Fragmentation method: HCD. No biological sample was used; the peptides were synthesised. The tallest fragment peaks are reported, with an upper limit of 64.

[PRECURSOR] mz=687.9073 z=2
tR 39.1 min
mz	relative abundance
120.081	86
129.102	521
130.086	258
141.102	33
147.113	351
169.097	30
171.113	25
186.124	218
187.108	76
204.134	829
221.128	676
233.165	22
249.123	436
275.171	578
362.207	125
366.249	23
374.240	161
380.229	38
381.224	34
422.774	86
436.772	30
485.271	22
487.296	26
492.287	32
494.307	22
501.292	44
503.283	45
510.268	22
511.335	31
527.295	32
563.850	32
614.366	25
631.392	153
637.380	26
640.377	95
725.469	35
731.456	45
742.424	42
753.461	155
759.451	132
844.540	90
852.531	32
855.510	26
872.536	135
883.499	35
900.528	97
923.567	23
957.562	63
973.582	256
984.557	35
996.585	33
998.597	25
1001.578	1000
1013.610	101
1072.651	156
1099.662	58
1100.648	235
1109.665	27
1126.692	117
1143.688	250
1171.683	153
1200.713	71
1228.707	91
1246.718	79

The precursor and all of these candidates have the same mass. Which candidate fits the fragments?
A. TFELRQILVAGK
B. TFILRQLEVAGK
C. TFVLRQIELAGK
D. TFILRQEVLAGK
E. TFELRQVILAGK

Which one? B, TFILRQLEVAGK. Counting the matched b and y ions gives 13 for A, 22 for B, 10 for C, 16 for D and 10 for E.

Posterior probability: 99%
Fragment annotation: 120.081 -> imm F; 129.102 -> y1-18; 130.086 -> y1-17; 147.113 -> y1; 171.113 -> int. VA; 186.124 -> y2-18; 187.108 -> y2-17; 204.134 -> y2; 221.128 -> a2; 249.123 -> b2; 275.171 -> y3; 362.207 -> b3; 374.240 -> y4; 380.229 -> b6(2+); 436.772 -> b7(2+); 485.271 -> y5-18; 492.287 -> b8-18(2+); 501.292 -> b8(2+); 503.283 -> y5; 511.335 -> int. ILRQ; 527.295 -> int. RQLE; 563.850 -> y10(2+); 614.366 -> b5-17; 631.392 -> b5; 637.380 -> y11(2+); 731.456 -> a6; 742.424 -> b6-17; 759.451 -> b6; 844.540 -> a7; 855.510 -> b7-17; 872.536 -> b7; 883.499 -> y8-17; 900.528 -> y8; 973.582 -> a8; 984.557 -> b8-17; 996.585 -> y9-17; 1001.578 -> b8; 1013.610 -> y9; 1072.651 -> a9; 1100.648 -> b9; 1109.665 -> y10-17; 1126.692 -> y10; 1143.688 -> a10; 1171.683 -> b10; 1200.713 -> a11; 1228.707 -> b11